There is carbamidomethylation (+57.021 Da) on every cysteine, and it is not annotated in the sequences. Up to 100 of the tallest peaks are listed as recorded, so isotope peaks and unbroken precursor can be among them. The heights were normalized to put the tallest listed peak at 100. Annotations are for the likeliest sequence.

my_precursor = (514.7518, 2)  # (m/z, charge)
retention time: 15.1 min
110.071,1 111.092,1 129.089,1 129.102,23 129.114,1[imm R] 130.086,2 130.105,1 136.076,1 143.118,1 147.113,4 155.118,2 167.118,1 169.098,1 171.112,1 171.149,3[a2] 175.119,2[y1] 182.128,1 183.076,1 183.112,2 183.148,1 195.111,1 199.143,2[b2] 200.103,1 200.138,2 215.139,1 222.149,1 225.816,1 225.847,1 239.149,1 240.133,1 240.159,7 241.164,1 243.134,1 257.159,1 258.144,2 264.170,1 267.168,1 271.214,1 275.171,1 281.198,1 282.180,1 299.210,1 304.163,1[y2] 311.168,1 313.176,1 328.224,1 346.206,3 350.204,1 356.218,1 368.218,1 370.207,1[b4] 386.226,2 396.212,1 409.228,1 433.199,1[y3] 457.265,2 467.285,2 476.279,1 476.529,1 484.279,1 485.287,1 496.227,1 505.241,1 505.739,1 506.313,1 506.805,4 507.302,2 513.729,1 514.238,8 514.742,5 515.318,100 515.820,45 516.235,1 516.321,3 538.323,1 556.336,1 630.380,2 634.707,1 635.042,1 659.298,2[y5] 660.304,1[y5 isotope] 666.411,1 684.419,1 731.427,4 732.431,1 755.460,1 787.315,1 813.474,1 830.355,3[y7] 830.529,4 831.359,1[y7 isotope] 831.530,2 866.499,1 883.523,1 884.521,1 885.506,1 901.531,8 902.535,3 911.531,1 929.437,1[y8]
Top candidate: VVGNPEEER [leaning]

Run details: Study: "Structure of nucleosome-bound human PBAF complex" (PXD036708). Origin (species): Homo sapiens. Structural study of the recombinant 13-subunit human PBAF chromatin remodeling complex bound to an in vitro acetylated nucleosome in the ADP-BeF3 state. Cross-linking mass spectrometry of the PBAF-nucleosome complex supported cryo-EM model building; the three runs are repeat injections of one cross-linked sample. PBAF (expressed in Expi293F cells) mixed 1:1 with acetylated nucleosome plus ADP-BeF3, cross-linked with DSS, acetone precipitated, reduced, alkylated, trypsin digested, C18 desalted; EASY-nLC, Q Exactive DDA, pLink2 analysis. Sample details: strain: Expi293F; material: purified recombinant PBAF complex bound to acetylated nucleosome; treatment: DSS cross-linking with ADP-BeF3. The digesting enzyme was trypsin. Fragmentation: HCD; instrument: Q Exactive.